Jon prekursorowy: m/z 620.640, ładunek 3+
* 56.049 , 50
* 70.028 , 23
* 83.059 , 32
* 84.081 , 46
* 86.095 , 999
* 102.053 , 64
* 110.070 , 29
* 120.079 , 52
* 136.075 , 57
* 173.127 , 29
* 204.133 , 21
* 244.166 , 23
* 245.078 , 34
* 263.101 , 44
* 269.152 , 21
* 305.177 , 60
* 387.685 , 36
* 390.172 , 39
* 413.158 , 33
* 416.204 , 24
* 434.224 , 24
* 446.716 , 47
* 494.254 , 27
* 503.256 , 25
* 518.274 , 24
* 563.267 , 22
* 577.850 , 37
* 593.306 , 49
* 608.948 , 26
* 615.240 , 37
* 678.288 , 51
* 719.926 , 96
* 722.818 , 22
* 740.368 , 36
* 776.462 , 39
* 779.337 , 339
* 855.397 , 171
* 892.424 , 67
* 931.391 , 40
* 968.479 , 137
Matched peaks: Imm-K-NH3 (84.081) | Imm-L/I (86.095) | Imm-E (102.053) | Imm-H (110.070) | Imm-F (120.079) | y2 (204.133) | internal DE (245.078) | internal DF (263.101) | y3 (305.177) | y7^2 (390.172) | y4 (434.224) | y8^2 (446.716) | y9-H2O^2 (494.254) | y9^2 (503.256) | y5 (563.267) | b5 (593.306) | y6 (678.288) | b6 (740.368) | y7 (779.337) | b7 (855.397) | y8 (892.424) | b8 (968.479)
Ranking:
#1 HLNLDFDLITDEETGK, probability 99%
Modified residues: none
Calculated mass: 1858.8949 Da
Share of listed intensity explained: 79%
Backbone bonds with an ion: 10 of 15
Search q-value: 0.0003
Protein: 60S ribosomal protein L9 (L484_000672, W9SMP3)

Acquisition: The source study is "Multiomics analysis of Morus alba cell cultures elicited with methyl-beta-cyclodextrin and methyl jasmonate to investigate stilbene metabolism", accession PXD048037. The material is from Morus alba. Sample conditions: material: suspension culture cells; extract: total protein, phenol extraction, tryptic digest. The digesting enzyme was trypsin. Instrument: 6550 iFunnel Q-TOF LC/MS (fragmentation by CID).